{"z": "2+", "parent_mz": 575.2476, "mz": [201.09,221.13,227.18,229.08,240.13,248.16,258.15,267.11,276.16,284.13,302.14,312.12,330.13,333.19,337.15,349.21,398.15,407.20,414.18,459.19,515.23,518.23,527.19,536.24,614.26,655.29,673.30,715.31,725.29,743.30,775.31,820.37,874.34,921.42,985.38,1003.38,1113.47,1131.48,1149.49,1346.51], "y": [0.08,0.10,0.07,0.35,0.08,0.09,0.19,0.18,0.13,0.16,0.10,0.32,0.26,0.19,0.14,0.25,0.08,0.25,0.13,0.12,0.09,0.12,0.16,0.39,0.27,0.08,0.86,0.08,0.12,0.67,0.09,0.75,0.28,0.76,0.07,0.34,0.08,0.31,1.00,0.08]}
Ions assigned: p+ (1149.49) | y5+ (673.30) | y7+ (921.42) | y6+ (820.37) | b6+ (743.30) | y4+ (536.24) | b2+ (229.08) | b8+ (1003.38) | b3-H2O+ (312.12) | b7+ (874.34) | b5+ (614.26) | b3+ (330.13) | y3+ (407.20) | y2-H2O+ (258.15) | HE internal (267.11) | HEME internal (527.19) | y5++ (337.15) | y2+ (276.16) | FHE internal (414.18) | y4-H2O+ (518.23) | b6-H2O+ (725.29) | b4-H2O+ (459.19) | a3+ (302.14) | ETFH internal (515.23) | a6+ (715.31) | y5-H2O+ (655.29) | a2+ (201.09) | HEM internal (398.15) | b8-H2O+ (985.38)
Top candidate: (fo)-AETFHEMEK
Certainty: very likely
Modifications: formylation on the N-terminus
Elemental formula: C49H72N12O18S
Precursor error: -0.2 ppm
Share of listed intensity explained: 85%
Bonds covered: 7 of 8
Taxon: Saccharomyces cerevisiae
Neutral mass: 1148.481 Da

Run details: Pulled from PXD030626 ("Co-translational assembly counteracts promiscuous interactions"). Sampled organism(s): Saccharomyces cerevisiae. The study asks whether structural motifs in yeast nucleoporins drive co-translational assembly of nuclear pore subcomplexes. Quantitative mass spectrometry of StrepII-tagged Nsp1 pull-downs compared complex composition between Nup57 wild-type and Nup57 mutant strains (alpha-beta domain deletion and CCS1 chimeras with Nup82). Recorded for this sample: material: affinity pull-down eluate. The enzyme used for digestion was trypsin. Acquisition was done on Orbitrap Fusion Lumos. These are deconvoluted peaks, so an ion of higher charge, the precursor included, can appear at its 1+ m/z.